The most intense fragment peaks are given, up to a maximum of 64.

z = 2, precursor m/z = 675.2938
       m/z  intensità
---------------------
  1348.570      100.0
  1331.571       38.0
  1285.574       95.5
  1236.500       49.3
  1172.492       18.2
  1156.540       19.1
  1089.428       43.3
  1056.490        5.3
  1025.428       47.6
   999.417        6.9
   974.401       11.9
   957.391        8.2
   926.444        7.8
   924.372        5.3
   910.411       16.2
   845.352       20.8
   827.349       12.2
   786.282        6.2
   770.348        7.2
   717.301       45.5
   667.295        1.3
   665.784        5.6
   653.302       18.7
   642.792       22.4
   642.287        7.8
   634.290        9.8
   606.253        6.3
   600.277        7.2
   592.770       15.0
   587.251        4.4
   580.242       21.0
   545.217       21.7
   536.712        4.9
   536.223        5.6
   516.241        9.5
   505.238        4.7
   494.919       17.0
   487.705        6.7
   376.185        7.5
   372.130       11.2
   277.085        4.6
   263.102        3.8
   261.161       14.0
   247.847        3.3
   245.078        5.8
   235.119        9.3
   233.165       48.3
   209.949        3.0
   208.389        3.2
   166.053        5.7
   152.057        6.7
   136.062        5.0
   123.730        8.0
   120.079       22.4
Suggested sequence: LFDEQHREEM(+15.99)
Estimated probability: 0.99
Molecular formula: C56H84N16O21S | Monoisotopic mass: 1348.5718 Da | Precursor error: +0.9 ppm | Share of listed intensity explained: 52% | Bond coverage: 8 of 9 | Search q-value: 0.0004 | Protein match: Transcription initiation factor TFIID subunit 1 (TAF1, P21675) | Protein positions: 1232-1241 | Taxon: Homo sapiens
Interpreted peaks:
  120.079 imm F
  166.053 y1
  233.165 a2
  245.078 int DE
  261.161 b2
  263.102 int FD
  277.085 y2-H2O
  376.185 b3
  487.705 y7²⁺
  505.238 b4
  516.241 y4-CH4SO
  536.712 y8-NH3²⁺
  545.217 y8²⁺
  580.242 y4
  592.770 b9²⁺
  653.302 y5-CH4SO
  717.301 y5
  770.348 b6
  827.349 y6-H2O
  845.352 y6
  926.444 b7
  974.401 y7
  1025.428 y8-CH4SO
  1089.428 y8
  1172.492 y9-CH4SO
  1236.500 y9

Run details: Organism(s): Homo sapiens. Sample details: strain: C1R.B*35:01; material: B-lymphoblastoid cells; genotype: transfected with HLA-B*35:01; treatment: uninfected; extract: HLA class I peptides immunopurified with W6/32 antibody; fraction: pool 4. Prep note: protease digestion skipped. Analysis was carried out on Q Exactive.